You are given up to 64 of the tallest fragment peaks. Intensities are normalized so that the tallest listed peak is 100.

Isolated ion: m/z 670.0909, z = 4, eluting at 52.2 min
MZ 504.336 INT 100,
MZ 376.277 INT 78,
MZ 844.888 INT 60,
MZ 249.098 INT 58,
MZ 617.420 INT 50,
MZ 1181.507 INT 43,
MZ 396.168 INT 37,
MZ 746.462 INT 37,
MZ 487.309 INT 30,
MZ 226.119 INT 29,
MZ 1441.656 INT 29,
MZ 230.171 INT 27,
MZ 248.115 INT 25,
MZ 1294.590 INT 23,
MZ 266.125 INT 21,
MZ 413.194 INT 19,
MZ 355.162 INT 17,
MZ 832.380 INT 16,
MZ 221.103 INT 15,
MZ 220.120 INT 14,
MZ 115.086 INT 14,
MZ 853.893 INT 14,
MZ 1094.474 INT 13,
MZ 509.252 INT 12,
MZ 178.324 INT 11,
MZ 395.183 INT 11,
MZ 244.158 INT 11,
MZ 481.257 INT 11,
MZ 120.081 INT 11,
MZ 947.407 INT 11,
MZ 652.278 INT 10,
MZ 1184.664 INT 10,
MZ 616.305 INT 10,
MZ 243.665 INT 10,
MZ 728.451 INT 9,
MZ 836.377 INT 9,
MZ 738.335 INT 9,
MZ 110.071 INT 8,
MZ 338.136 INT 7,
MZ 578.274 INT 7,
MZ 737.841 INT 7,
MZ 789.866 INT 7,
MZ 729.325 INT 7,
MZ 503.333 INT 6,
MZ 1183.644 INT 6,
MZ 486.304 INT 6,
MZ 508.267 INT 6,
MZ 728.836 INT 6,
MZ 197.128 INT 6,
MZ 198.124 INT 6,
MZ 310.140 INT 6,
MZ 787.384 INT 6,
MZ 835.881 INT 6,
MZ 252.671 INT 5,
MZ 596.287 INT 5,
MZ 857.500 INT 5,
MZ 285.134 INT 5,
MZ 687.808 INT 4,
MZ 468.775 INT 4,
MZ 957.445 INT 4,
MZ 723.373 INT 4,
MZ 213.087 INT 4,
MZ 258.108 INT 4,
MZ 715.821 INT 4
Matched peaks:
110.071,immonium H
120.081,immonium F
198.124,int(PQ-CO)
213.087,int(DP)
226.119,int(PQ)
230.171,whole tag
244.158,y2-NH3^2+
248.115,b2-H2O
249.098,b2-NH3
252.671,y2^2+
258.108,int(QE)
266.125,b2
285.134,int(HF)
355.162,int(PQE)
376.277,y1
395.183,b3-H2O
396.168,b3-NH3
413.194,b3
487.309,y2-NH3
504.336,y2
508.267,b4-H2O
509.252,b4-NH3
596.287,b5-NH3
617.420,y3
687.808,b12-NH3^2+
728.451,y4-H2O
737.841,b13-H2O^2+
738.335,b13-NH3^2+
746.462,y4
844.888,b15-H2O^2+
853.893,b15^2+
857.500,y5-NH3
957.445,b17-H2O^2+
Likeliest peptide: QHFISFDTDRSGTVDPQELQK[TMT6plex], 0.90
PTMs: a TMT 6/10/11-plex tag on K21
Formula: C114[13C]4H182N31[15N]O39
Calculated mass: 2676.3346 Da
Intensity explained: 68%
Bonds covered: 7 of 20
Protein's organism: Homo sapiens
Residues the ladder does not order: Q1-H2, I4-D15, P16-Q17

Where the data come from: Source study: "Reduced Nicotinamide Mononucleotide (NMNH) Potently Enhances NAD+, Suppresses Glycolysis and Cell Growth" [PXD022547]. Taxonomy: Homo sapiens. Proteins were proteolysed with trypsin. The peptide ions were fragmented by HCD; the mass spectrometer was Orbitrap Fusion Lumos.